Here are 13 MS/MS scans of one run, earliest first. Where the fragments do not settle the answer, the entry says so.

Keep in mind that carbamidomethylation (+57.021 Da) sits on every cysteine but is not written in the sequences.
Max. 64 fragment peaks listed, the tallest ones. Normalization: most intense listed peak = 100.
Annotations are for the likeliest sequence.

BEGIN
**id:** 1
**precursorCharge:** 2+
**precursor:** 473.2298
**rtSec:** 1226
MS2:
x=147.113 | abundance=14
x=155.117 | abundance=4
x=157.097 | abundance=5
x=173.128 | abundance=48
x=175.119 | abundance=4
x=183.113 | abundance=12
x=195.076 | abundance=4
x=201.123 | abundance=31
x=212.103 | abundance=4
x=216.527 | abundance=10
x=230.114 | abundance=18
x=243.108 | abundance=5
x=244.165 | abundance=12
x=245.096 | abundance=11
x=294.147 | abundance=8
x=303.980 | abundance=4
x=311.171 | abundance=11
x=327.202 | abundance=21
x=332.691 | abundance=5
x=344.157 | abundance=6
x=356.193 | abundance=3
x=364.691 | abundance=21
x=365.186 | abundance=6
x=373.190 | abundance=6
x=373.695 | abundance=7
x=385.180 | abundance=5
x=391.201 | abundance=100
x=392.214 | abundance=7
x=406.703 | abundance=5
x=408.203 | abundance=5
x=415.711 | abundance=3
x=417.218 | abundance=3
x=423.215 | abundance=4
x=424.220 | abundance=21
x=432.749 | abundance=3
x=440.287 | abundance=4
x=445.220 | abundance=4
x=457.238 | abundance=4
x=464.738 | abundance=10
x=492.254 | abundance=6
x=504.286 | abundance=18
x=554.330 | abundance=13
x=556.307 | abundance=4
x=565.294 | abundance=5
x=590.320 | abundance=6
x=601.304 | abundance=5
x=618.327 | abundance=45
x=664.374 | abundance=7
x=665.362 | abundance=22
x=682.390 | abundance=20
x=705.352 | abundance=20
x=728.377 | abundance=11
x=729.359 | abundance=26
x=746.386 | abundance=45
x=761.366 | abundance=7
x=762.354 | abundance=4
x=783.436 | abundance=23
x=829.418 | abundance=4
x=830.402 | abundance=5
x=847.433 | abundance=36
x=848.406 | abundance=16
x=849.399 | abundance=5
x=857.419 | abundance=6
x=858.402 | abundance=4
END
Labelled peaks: y1 +K = 147.113 | y2 +P = 244.165 | y7 = 761.366 | y8 +S = 848.406 | y8-18 = 830.402 | a2 = 157.097
Assignment: PSSDDLSPK
Confidence in the match: weak, 50%

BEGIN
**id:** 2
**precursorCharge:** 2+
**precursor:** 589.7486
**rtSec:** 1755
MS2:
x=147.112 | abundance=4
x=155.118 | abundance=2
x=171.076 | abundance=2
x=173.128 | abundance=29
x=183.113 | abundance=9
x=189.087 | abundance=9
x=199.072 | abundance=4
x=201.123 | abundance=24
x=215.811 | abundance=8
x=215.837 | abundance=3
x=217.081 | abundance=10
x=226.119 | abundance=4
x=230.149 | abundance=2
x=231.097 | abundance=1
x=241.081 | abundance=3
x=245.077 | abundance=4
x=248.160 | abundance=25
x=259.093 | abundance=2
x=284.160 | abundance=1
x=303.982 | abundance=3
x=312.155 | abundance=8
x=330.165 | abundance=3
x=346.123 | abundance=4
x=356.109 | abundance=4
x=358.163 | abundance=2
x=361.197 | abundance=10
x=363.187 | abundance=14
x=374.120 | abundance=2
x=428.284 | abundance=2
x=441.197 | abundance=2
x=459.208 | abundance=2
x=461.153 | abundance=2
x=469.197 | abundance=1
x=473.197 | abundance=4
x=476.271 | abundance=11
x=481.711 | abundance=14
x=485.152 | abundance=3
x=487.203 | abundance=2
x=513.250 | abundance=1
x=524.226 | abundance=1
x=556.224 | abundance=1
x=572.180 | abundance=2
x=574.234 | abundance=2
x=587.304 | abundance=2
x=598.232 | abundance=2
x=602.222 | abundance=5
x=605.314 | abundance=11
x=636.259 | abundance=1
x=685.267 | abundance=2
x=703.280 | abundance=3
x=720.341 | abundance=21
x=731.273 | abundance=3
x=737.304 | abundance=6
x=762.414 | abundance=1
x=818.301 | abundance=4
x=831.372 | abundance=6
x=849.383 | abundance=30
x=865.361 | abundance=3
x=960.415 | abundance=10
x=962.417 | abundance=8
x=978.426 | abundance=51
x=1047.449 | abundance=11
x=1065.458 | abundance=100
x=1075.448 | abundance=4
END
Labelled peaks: y2 +WR = 361.197 | y4 +CD = 636.259 | y5 +T = 737.304 | y6 +Q = 865.361 | y7 +P = 962.417 | y7^2 = 481.711 | b2 +SE = 217.081 | b6 = 703.280 | b7 +D = 818.301 | y7-17^2 = 473.197 | b2-18 = 199.072 | b6-18 = 685.267 | a2 = 189.087
Assignment: SEPQTCDWR
Confidence in the match: strong, 85%
Modifications: only the fixed ones
Error: +0.4 ppm
Species: Bos taurus
Stretches of unproven order: S1-E2, W8-R9

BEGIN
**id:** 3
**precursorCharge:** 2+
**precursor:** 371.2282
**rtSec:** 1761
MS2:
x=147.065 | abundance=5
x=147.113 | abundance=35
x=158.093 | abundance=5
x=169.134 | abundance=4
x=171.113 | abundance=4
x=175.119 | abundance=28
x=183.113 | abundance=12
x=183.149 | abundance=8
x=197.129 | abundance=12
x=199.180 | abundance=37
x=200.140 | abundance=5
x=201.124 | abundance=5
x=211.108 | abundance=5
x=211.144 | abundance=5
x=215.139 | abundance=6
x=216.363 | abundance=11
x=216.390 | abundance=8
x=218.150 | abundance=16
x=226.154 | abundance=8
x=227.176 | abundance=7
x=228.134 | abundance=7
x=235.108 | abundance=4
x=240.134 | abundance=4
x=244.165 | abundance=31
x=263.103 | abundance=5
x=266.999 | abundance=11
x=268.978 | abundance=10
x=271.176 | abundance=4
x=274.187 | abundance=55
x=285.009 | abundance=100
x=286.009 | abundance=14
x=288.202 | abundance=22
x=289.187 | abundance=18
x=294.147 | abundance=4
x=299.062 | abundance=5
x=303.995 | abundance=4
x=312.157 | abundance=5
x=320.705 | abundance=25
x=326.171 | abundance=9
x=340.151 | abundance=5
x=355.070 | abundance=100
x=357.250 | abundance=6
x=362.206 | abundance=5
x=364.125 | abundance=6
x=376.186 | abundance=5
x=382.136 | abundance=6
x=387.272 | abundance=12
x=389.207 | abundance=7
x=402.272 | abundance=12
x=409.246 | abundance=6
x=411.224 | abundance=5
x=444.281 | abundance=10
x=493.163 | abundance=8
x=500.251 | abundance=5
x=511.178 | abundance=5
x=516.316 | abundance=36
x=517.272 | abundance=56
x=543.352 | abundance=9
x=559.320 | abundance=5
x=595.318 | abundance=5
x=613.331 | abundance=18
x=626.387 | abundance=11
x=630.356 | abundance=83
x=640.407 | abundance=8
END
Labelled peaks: y1 +K = 147.113 | y2 +P = 244.165 | y3 +L = 357.250 | y4 +S = 444.281 | y5 +V = 543.352 | y6 +P = 640.407 | y6^2 = 320.705 | y2-18 = 226.154 | a2 = 171.113
Assignment: TPVSLPK
Confidence in the match: strong, 85%
Modifications: none
Error: -1.9 ppm
Stretches of unproven order: none

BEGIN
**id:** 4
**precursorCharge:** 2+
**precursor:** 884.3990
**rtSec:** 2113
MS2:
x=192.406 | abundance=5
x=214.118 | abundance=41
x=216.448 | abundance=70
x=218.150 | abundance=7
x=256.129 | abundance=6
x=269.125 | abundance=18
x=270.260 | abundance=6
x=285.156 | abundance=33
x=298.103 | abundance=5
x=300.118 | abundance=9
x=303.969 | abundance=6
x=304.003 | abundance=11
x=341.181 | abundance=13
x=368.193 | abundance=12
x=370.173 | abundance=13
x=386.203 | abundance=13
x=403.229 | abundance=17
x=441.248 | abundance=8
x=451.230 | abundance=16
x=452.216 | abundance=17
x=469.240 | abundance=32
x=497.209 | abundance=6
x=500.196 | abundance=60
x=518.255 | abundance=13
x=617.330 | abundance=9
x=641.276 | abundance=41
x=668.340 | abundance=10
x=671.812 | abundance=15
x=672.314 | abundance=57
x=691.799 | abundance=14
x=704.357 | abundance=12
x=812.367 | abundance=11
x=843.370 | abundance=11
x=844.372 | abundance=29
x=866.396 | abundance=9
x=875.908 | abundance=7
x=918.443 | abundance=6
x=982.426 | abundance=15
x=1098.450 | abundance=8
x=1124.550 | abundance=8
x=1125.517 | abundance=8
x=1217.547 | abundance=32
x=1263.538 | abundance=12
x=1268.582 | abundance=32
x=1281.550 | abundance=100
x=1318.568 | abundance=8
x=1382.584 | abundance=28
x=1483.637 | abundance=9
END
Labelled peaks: y2 +AK = 218.150 | y4 +GQ = 403.229 | y5 +N[Deamidated] = 518.255 | y6 +V = 617.330 | y7 +S = 704.357 | y9 +M[Oxidation]M = 982.426 | y12 +PSD = 1281.550 | y12^2 = 641.276 | y13 +T = 1382.584 | y13^2 = 691.799 | y14 +T = 1483.637 | b2 +VN = 214.118 | b3 +A = 285.156 | b4 +T = 386.203 | y12-64 = 1217.547 | y12-18 = 1263.538 | b4-18 = 368.193 | b5-18 = 469.240 | internal-PSD = 300.118
Assignment: VNATTPSDM[Oxidation]MSVN[Deamidated]GQAK
Confidence in the match: weak, 50%
Competing matches: VNATTPSDMM[Oxidation]SVN[Deamidated]GQAK - weak, 50%
Too few site-determining ions to place the modification firmly.
Species: Bos taurus

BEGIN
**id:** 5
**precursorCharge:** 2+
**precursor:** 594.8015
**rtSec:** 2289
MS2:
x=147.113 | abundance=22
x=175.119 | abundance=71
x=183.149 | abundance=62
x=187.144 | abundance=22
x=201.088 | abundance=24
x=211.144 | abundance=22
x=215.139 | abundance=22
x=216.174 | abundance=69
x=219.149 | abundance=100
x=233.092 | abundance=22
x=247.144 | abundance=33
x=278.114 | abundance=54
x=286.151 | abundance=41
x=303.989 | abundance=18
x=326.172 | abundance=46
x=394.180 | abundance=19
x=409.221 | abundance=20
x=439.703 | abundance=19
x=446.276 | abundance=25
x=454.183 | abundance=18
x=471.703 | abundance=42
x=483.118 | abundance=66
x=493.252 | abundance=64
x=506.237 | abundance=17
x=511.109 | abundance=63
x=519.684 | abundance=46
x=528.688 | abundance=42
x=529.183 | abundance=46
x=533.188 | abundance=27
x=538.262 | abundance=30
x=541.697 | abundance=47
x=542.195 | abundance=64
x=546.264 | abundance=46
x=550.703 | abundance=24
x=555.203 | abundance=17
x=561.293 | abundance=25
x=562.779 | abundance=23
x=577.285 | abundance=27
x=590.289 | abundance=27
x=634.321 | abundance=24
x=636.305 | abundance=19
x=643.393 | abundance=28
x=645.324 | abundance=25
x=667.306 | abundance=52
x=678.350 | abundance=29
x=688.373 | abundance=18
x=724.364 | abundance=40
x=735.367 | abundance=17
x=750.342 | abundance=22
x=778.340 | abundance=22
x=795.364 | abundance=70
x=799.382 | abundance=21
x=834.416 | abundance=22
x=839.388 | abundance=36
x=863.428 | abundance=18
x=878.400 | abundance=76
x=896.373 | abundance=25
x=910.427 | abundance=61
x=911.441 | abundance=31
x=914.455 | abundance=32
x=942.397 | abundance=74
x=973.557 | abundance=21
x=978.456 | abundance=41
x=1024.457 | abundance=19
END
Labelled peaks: y1 +K = 147.113 | y7 = 750.342 | y8 +L = 863.428 | y9 +D = 978.456 | b2 +PL = 211.144 | b3 +D = 326.172 | y9-64 = 914.455 | b7-17 = 678.350 | a2 = 183.149
Assignment: PLDLAQGAEM[Oxidation]K
Confidence in the match: moderate, 65%

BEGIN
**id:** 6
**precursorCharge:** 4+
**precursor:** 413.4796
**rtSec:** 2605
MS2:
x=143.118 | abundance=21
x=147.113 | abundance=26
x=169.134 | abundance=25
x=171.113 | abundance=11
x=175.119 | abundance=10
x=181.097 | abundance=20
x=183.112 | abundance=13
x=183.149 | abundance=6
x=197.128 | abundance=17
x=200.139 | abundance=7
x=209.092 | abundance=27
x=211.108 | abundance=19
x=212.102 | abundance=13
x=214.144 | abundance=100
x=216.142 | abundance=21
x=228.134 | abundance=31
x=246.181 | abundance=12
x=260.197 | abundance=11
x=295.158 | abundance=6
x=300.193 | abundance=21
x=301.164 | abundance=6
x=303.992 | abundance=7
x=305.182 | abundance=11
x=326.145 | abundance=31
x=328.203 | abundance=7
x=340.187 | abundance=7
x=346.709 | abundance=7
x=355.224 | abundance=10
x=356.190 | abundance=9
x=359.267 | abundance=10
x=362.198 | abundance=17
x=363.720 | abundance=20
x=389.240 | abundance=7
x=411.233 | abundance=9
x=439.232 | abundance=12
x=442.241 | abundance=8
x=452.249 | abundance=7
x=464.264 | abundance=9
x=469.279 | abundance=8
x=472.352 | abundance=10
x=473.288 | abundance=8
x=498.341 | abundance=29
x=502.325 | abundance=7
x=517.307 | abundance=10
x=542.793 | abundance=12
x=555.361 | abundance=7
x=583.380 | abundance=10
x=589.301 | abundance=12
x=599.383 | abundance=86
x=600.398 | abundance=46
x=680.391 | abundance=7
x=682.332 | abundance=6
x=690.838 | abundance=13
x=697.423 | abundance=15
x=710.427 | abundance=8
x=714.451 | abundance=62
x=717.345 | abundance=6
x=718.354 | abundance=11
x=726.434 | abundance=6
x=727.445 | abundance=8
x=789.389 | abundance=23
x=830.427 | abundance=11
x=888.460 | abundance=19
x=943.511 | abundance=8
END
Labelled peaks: y1 +K = 147.113 | y3 +GT = 305.182 | y4 +H = 442.241 | y5^2 +F = 295.158 | y6 +E = 718.354 | y7 +A = 789.389 | y8 +V = 888.460 | y10^2 +PV = 542.793 | y10^3 = 362.198 | b2 +PN = 212.102 | b3 +N = 326.145 | b4 +L = 439.232 | a4 = 411.233
Assignment: PNNLKPVVAEFHGTK
Confidence in the match: very strong, 99%
Modifications: none
Error: +0.2 ppm
Species: Bos taurus
Stretches of unproven order: P1-N2, P6-V7, G13-T14

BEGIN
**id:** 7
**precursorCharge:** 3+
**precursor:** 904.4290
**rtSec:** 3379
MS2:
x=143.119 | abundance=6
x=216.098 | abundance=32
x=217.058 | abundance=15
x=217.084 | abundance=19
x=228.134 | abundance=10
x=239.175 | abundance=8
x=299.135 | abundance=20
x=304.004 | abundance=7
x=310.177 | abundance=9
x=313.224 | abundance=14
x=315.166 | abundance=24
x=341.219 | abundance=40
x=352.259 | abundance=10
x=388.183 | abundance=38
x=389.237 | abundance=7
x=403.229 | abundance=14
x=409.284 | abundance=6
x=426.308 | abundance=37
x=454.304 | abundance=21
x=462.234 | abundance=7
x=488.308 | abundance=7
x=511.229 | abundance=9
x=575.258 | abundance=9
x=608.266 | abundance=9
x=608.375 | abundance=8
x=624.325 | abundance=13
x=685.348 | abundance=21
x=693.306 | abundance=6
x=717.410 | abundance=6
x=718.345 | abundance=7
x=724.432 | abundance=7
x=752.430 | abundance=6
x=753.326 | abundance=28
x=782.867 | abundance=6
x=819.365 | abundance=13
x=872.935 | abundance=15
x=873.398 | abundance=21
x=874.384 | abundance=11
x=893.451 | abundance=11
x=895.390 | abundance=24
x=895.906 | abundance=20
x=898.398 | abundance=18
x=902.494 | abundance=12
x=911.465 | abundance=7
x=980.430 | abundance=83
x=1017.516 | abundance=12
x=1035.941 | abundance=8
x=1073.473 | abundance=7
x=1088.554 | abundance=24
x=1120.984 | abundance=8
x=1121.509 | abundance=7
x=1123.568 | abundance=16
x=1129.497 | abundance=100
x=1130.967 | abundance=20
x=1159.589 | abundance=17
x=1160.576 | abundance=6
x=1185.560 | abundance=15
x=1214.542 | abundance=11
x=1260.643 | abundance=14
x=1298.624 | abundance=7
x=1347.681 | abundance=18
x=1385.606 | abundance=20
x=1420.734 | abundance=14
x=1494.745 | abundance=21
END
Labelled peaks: y5 = 403.229 | y9 = 819.365 | y13^2 = 608.266 | y15 +P[Oxidation]G = 1385.606 | y15^2 = 693.306 | y19^2 = 895.390 | y21^2 +P[Oxidation]G = 980.430 | y24^2 +P[Oxidation]GQ = 1129.497 | y26^2 +GL = 1214.542 | b4 = 341.219 | b5 +L = 454.304 | b8 +P[Oxidation]GQ = 752.430 | y16-17^2 = 753.326 | y22-17^2 = 1035.941 | y24-17^2 = 1120.984 | a2 = 143.119 | a4 = 313.224 | a5 = 426.308 | a8 = 724.432 | internal-P[Oxidation]GQ = 299.135 | internal-P[Oxidation]GPP[Oxidation]GH = 575.258
Assignment: GLLGLP[Oxidation]GQP[Oxidation]GPP[Oxidation]GHP[Oxidation]GPP[Oxidation]GEP[Oxidation]GMDGAAGK
Confidence in the match: very weak, 35%

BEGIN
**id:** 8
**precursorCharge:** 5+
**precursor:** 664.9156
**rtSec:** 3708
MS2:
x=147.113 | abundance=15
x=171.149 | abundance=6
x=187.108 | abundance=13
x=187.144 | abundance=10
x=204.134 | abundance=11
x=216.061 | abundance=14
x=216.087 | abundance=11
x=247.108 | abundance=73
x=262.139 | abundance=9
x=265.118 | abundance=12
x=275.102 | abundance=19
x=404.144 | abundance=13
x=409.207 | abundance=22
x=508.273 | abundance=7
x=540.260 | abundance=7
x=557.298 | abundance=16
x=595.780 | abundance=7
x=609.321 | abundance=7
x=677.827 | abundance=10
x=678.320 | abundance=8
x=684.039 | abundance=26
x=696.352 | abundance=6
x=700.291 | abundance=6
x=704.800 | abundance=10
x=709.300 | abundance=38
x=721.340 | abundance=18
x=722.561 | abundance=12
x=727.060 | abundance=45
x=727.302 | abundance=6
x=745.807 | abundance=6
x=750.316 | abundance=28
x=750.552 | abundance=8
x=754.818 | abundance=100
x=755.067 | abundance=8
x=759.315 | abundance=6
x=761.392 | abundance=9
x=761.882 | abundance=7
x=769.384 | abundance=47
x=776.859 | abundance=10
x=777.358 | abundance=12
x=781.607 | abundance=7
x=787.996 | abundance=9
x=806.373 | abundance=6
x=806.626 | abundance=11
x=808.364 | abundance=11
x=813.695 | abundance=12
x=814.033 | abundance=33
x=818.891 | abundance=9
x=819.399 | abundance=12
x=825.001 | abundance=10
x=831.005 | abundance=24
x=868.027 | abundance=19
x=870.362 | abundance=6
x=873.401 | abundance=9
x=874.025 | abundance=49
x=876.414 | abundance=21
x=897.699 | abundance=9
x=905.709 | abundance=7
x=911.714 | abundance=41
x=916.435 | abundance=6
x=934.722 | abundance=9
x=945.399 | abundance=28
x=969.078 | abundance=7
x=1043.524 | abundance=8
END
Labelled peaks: y1 +K = 147.113 | y2 +G = 204.134 | y9^2 = 540.260 | y11^2 +FQ = 677.827 | y12^2 +S = 721.340 | y21^3 = 813.695 | b7 = 769.384 | b14^2 = 761.392 | b15^2 +D = 818.891 | b16^2 +N[Deamidated] = 876.414 | y2-17 = 187.108 | y10-17^2 = 595.780 | y13-17^2 = 776.859 | a2 = 171.149 | y13-17^2 13C = 777.358 | y21^3 13C = 814.033 | b15^2 13C = 819.399
Assignment: VVRPDSDLGERPAEDN[Deamidated]QSFQYDHEAFLGK
Confidence in the match: moderate, 65%

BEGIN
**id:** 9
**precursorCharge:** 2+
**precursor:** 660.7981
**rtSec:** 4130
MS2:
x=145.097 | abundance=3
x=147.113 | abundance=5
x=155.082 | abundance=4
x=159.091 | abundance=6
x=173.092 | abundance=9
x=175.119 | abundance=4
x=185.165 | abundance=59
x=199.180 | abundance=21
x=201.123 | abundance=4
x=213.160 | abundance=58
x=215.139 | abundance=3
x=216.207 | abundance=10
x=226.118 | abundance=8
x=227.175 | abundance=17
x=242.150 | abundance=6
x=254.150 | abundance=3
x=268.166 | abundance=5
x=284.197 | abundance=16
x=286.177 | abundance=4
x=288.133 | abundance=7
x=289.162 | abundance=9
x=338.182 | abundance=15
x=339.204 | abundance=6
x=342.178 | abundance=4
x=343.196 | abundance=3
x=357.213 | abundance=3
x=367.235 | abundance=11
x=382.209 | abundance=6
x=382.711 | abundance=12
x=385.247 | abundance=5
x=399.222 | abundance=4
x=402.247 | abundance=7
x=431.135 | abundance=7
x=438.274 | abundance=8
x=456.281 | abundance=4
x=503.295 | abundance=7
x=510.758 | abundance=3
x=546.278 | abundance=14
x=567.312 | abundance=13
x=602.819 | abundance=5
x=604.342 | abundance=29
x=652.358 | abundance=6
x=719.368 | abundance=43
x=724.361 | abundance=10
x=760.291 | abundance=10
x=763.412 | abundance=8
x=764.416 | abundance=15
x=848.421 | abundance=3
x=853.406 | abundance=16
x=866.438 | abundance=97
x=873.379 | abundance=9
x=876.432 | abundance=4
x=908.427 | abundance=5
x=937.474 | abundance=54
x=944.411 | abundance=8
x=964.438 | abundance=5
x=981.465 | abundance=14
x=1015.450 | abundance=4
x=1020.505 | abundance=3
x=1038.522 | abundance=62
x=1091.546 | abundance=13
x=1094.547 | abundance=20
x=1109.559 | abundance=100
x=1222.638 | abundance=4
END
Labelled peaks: y3 +HCD = 431.135 | y6 +SEL = 760.291 | y7 +L = 873.379 | y8 +A = 944.411 | y9 +A = 1015.450 | b3-18 = 288.133
Assignment: GTFAALSELHCD
Confidence in the match: moderate, 70%

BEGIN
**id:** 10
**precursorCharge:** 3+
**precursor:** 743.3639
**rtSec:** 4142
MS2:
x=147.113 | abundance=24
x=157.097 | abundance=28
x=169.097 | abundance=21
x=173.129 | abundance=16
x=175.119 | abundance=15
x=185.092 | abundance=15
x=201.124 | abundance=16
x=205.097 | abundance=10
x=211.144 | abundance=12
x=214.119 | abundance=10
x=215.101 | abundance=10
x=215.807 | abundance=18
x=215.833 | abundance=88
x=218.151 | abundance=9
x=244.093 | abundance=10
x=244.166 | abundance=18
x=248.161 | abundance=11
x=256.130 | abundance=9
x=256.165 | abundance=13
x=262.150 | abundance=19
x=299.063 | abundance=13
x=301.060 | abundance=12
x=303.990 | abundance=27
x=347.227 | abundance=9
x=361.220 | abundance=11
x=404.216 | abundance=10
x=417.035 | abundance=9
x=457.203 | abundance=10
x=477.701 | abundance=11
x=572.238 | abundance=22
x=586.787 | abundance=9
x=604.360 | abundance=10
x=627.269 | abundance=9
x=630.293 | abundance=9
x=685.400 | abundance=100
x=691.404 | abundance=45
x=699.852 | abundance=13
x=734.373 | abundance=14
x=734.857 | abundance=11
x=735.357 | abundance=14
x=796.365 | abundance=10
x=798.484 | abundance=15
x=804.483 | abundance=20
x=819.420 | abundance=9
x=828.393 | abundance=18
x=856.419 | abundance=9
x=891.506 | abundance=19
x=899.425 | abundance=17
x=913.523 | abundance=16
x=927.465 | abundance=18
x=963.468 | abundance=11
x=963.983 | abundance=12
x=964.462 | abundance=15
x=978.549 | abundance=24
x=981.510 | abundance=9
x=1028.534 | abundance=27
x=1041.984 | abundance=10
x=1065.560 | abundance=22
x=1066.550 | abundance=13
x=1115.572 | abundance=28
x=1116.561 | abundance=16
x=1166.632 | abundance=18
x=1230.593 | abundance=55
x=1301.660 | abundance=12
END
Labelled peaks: y1 +K = 147.113 | y2 +T = 248.161 | y3 +V = 347.227 | y6 +SVA = 604.360 | y7 +S = 691.404 | y8 +I = 804.483 | y9 +S = 891.506 | y10 +S = 978.549 | y11 +S = 1065.560 | y12 +T = 1166.632 | b2 +VN = 214.119 | b4 +NE = 457.203 | b5 +D = 572.238 | y4-17^2 = 201.124 | y17-18^2 = 819.420
Assignment: VNNEDPFSSATSSSISSVAVTK isolated at M+1
Confidence in the match: very strong, 99%
Modifications: none
Species: Bos taurus
Stretches of unproven order: V1-N2, N3-E4, P6-A10, S17-A19

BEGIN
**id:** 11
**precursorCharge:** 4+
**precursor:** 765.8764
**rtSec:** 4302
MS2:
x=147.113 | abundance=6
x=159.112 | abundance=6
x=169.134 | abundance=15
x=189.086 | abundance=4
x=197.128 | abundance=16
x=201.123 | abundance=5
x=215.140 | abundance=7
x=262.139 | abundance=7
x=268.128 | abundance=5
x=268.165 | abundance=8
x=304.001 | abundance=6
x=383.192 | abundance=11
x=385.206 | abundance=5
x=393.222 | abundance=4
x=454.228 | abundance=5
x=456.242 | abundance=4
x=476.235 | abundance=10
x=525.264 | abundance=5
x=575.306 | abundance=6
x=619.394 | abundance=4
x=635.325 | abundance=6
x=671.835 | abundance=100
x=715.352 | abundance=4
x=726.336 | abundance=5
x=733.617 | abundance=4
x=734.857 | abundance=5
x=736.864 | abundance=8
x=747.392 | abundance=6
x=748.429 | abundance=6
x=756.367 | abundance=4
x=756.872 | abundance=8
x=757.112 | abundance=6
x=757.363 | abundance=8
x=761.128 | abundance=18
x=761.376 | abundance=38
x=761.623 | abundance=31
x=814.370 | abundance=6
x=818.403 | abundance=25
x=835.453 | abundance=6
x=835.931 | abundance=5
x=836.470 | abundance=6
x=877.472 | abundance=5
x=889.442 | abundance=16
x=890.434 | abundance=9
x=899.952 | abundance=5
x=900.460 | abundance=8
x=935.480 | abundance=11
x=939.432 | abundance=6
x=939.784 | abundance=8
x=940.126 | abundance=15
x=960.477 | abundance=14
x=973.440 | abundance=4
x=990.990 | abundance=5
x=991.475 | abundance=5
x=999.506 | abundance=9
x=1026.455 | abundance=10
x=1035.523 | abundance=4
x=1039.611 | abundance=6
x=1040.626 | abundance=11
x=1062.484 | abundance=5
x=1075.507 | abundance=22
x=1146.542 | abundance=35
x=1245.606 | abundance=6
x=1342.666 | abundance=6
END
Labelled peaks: y3 +FAR = 393.222 | y5 +LL = 619.394 | y6 +E = 748.429 | y7 +E = 877.472 | y13^2 = 835.453 | y14^2 +E = 899.952 | y15^2 +A = 935.480 | y16^2 +Q = 999.506 | y23^3 = 939.784 | b9 = 1062.484 | b20^3 = 814.370 | y16-17^2 = 990.990 | b8-18 = 973.440 | a2 = 215.140 | precursor-18^4 = 761.128 | precursor-17^4 = 761.376 | precursor-17^4 13C = 761.623 | y14^2 13C = 900.460 | y23^3 13C = 940.126
Assignment: ELGDREQYAQAELERQEHEELLFAR isolated at M+1
Confidence in the match: strong, 90%
Modifications: none
Species: Bos taurus
Stretches of unproven order: E1-L2, G3-A9, L13-H18, F23-R25

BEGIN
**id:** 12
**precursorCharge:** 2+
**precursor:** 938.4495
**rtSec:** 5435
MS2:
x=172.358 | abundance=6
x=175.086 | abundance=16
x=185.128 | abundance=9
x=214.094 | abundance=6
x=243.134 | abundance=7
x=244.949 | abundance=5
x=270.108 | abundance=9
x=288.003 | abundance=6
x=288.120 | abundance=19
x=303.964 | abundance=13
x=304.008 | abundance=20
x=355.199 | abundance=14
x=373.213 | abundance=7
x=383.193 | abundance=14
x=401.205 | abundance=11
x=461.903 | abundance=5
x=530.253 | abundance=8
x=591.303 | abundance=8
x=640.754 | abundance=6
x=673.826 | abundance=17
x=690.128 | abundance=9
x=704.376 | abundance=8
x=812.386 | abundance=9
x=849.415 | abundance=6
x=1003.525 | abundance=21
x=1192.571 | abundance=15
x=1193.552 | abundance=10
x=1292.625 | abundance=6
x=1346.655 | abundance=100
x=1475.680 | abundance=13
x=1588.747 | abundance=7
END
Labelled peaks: y5 = 591.303 | y6 +I = 704.376 | y9 +GEI = 1003.525 | y12 +PMN[Deamidated] = 1346.655 | y12^2 = 673.826 | y13 +E = 1475.680 | y14 +L = 1588.747 | b3 +ESA = 288.120 | b4 +L = 401.205 | b5 +E = 530.253 | b3-18 = 270.108 | b4-18 = 383.193 | internal-AL = 185.128 | internal-LE = 243.134
Assignment: ESALEPMN[Deamidated]GEIIDDTLK
Confidence in the match: strong, 85%
Modifications: deamidation on N8
Error: +1.3 ppm
Species: Bos taurus
Stretches of unproven order: E1-A3, P6-N8, G9-I11, D13-K17

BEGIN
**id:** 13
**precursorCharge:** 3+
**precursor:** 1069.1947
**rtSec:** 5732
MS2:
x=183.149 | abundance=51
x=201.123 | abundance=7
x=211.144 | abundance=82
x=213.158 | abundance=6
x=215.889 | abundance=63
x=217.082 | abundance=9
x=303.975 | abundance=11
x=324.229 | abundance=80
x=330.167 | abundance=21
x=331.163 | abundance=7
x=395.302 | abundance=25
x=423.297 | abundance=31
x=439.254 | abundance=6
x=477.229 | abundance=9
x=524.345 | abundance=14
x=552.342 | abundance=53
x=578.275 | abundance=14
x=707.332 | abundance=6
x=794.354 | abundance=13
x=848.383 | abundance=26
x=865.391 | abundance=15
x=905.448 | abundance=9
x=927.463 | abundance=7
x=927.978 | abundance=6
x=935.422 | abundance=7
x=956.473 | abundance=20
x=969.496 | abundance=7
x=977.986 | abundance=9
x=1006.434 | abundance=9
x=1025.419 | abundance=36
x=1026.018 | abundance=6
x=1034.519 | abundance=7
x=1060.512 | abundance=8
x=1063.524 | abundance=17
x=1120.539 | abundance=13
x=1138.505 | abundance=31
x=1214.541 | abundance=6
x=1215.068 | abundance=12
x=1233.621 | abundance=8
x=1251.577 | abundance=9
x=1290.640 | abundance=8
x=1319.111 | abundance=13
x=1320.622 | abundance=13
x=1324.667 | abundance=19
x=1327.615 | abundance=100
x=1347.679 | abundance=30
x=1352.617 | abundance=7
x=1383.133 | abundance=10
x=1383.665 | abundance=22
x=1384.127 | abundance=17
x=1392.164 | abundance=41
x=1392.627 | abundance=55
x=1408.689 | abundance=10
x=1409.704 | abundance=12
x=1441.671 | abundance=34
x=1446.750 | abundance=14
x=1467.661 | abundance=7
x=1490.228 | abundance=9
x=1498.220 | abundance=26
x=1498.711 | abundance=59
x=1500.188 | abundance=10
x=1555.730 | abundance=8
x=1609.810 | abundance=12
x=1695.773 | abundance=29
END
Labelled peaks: y5 = 477.229 | y6 +T = 578.275 | y7 +E = 707.332 | y8 +S = 794.354 | y9 +A = 865.391 | y10 +C = 1025.419 | y11 +L = 1138.505 | y12 +L = 1251.577 | y13 +T = 1352.617 | y24^2 = 1327.615 | y25^2 +E = 1392.164 | y26^2 +V = 1441.671 | y27^2 +L = 1498.220 | b2 +PL = 211.144 | b3 +L = 324.229 | b4 +V = 423.297 | b5 +E = 552.342 | b16^2 = 927.463 | b17^2 +T = 977.986 | b18^2 +L = 1034.519 | y24-17^2 = 1319.111 | y25-18^2 = 1383.133 | b17-17^2 = 969.496 | b18-17^2 = 1026.018 | a2 = 183.149 | a4 = 395.302 | a5 = 524.345 | precursor-17^3 = 1063.524 | internal-LV = 213.158 | internal-SE = 217.082 | internal-LVEP = 439.254 | y27^2 13C = 1498.711
Assignment: PLLVEPEGIEREETFNTLLCASETGGSEK
Confidence in the match: strong, 90%
Modifications: only the fixed ones
Error: +3.9 ppm
Species: Bos taurus
Stretches of unproven order: P1-L2, P6-N16, G25-K29

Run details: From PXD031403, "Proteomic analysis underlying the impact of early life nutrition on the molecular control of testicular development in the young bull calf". Source organism: Bos taurus. Sample conditions: material: testes parenchyma. The proteins were cleaved with trypsin. Fragmentation: HCD; instrument: Q Exactive.